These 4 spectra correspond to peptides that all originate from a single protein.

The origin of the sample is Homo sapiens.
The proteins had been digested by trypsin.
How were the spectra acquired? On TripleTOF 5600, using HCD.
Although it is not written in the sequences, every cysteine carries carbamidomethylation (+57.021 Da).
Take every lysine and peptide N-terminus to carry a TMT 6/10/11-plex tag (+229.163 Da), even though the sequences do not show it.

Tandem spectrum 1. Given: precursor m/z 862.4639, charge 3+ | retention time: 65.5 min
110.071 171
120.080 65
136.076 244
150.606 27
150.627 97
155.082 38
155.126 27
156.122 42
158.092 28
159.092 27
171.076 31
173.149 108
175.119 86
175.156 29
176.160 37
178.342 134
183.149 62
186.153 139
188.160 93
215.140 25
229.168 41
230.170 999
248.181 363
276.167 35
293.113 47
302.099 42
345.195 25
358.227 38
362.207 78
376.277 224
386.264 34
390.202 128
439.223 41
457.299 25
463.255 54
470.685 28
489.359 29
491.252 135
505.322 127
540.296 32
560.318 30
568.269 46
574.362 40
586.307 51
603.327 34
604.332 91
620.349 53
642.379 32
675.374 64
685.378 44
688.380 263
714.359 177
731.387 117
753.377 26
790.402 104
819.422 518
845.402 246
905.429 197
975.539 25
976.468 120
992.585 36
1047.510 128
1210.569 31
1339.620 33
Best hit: CTLADDAAYEVAVKDEK, 99%
Assignments: 230.170: tag ion, 136.076: immonium Y, 376.277: y1, 905.429: b6, 491.252: b2, 390.202: b1, 1047.510: b8, 505.322: y2, 976.468: b7, 790.402: b5, 604.332: b3, 362.207: a1, 675.374: b4, 463.255: a2, 620.349: y3, 302.099: internal ADD, 574.362: y6++, 603.327: y3-NH3, 1339.620: b10, 1210.569: b9

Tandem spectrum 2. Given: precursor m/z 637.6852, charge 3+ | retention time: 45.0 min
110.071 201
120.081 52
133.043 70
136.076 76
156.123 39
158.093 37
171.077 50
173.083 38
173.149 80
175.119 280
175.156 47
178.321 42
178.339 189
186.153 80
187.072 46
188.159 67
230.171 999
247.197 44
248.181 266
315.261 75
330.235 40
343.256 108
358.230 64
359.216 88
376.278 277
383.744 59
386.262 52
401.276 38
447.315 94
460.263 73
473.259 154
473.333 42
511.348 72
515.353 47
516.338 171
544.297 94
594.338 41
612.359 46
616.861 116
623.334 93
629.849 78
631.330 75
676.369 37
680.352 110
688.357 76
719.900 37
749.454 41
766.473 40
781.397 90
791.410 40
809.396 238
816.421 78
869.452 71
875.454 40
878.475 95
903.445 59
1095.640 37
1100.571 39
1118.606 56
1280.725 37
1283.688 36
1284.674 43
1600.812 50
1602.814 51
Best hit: QDASGQSLESFKR, 99%
Assignments: 230.171: tag ion, 175.119: y1, 473.259: b2, 544.297: b3, 816.421: b6, 688.357: b5, 631.330: b4, 358.230: b1, 383.744: y4++, 903.445: b7, 120.081: immonium F, 515.353: y2-NH3, 612.359: y8++, 749.454: y4-NH3, 330.235: a1, 875.454: a7, 766.473: y4, 158.093: y1-NH3, 1095.640: y7, 719.900: y11++, 1280.725: y9

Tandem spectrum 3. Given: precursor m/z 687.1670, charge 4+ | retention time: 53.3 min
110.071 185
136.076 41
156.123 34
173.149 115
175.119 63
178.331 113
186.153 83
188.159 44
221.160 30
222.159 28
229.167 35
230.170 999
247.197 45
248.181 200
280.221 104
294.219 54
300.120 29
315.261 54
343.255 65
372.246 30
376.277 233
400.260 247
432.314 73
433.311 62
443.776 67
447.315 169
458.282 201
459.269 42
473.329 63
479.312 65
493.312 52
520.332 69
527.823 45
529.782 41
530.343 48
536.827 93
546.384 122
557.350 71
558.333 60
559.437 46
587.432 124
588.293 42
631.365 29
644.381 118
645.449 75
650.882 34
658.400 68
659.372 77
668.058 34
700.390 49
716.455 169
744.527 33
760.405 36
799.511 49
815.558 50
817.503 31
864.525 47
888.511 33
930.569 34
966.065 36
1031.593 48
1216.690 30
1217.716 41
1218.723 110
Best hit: KPDSVSVETGKDAVVVAK, 99%
Assignments: 230.170: tag ion, 400.260: b3++, 376.277: y1, 447.315: y2, 587.432: b1, 546.384: y3, 644.381: b12+++, 536.827: b6++, 645.449: y4, 443.776: b4++, 294.219: b1++, 493.312: b5++, 815.558: y6, 799.511: b3, 1031.593: y16++, 559.437: a1, 527.823: b6-H2O++, 966.065: b12++, 668.058: b13+++, 650.882: b8++, 744.527: y5, 631.365: internal TGKD, 300.120: internal PDS
Looks chimeric with: IDVTPVGSK (2+, m/z 687.42): 458.282: b2, 520.332: y3, 557.350: b3, 658.400: b4, 716.455: y5, 817.503: y6

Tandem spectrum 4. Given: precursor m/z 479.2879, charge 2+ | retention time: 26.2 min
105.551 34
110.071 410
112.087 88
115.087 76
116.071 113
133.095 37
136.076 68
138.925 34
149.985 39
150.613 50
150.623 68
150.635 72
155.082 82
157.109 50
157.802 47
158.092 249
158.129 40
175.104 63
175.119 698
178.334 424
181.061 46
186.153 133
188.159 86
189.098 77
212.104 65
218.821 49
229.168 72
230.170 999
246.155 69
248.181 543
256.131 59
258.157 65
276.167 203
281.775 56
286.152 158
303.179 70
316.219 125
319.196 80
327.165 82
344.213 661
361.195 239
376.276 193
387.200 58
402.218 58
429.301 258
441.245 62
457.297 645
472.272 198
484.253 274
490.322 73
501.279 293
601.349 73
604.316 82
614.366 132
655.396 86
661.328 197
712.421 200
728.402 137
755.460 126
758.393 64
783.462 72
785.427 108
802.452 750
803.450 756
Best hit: NLPTGAR, 98%
Assignments: 230.170: tag ion, 175.119: y1, 344.213: b1, 457.297: b2, 501.279: y5, 484.253: y5-NH3, 429.301: a2, 158.092: y1-NH3, 712.421: b5, 286.152: y3-NH3, 614.366: y6, 755.460: a6, 316.219: a1, 112.087: immonium R-NH3, 655.396: b4, 327.165: internal PTGA, 783.462: b6, 303.179: y3, 246.155: y2, 256.131: internal PTG, 387.200: y4-NH3, 157.109: y1-H2O

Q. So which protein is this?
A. Myosin-binding protein C, fast-type (MYBPC2, Q14324).

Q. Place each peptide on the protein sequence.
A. KPDSVSVETGKDAVVVAK (57-74), QDASGQSLESFKR (158-170), CTLADDAAYEVAVKDEK (318-334), NLPTGAR (800-806).

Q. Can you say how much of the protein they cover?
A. Of the 1141 residues in the protein, the peptides cover 55, or 5%.